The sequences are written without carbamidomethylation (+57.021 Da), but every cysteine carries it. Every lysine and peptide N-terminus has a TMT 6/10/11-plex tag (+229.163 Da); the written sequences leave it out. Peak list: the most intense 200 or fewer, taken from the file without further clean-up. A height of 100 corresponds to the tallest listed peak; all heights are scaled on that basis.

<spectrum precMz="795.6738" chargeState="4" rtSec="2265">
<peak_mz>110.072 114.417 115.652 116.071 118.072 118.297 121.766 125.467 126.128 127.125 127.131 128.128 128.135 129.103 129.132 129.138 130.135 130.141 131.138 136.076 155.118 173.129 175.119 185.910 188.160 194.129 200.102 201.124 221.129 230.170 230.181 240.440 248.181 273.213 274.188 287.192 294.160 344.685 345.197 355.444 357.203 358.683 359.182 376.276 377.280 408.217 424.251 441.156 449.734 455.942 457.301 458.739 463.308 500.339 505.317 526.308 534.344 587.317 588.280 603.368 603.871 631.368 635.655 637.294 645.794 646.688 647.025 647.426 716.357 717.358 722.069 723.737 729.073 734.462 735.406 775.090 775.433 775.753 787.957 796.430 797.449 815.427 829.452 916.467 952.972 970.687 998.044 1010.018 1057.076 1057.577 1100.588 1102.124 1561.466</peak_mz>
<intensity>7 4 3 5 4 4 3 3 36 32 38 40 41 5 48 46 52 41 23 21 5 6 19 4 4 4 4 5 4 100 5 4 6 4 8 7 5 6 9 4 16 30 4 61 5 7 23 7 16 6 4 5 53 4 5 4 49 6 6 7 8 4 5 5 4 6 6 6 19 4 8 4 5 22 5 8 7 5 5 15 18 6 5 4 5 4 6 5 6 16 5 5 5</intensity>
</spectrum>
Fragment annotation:
- immonium H, 110.072
- reporter ion, 126.128
- reporter ion, 127.125
- reporter ion, 127.131
- reporter ion, 128.128
- reporter ion, 128.135
- reporter ion, 129.132
- reporter ion, 129.138
- reporter ion, 130.135
- reporter ion, 130.141
- reporter ion, 131.138
- immonium Y, 136.076
- VT-CO internal, 173.129
- VT internal, 201.124
- tag ion, 230.170
- b1, 287.192
- b3(2+), 294.160
- b4(2+), 358.683
- b4(2+) 13C, 359.182
- y1, 376.276
- y1 13C, 377.280
- b5(2+), 408.217
- b2, 424.251
- b6-H2O(2+), 449.734
- b6(2+), 458.739
- y2, 463.308
- y3, 534.344
- b3, 587.317
- b9(2+), 588.280
- b14(3+), 635.655
- b10(2+), 645.794
- y4, 647.426
- b4, 716.357
- b4 13C, 717.358
- y5, 734.462
- b5, 815.427
- b6, 916.467
- b14(2+), 952.972
Rank 1: GHYEVTGSDDEAGKLQGSGVSLASK, 99%
Theoretical neutral mass: 3178.6715 Da; Precursor mass error: -1.7 ppm; Backbone bonds with an ion: 14 of 24; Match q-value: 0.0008

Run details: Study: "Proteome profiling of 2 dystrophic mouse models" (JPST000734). The specimen is from Mus musculus. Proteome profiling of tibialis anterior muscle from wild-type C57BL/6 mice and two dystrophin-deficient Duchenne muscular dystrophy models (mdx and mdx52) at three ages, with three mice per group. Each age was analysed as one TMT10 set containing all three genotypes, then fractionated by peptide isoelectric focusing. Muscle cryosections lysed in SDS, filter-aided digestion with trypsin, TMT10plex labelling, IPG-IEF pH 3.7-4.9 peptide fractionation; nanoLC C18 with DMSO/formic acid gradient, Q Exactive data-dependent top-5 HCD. Recorded for this sample: strain: C57BL/6 background; material: tibialis anterior muscle; health: mixed: healthy and Duchenne muscular dystrophy models; time: 16 weeks of age; multiplexed genotypes: wild type, mdx, mdx52 (3 mice each); fraction: IEF fraction 69. For digestion, trypsin was used. Spectra from Q Exactive, fragmentation method HCD.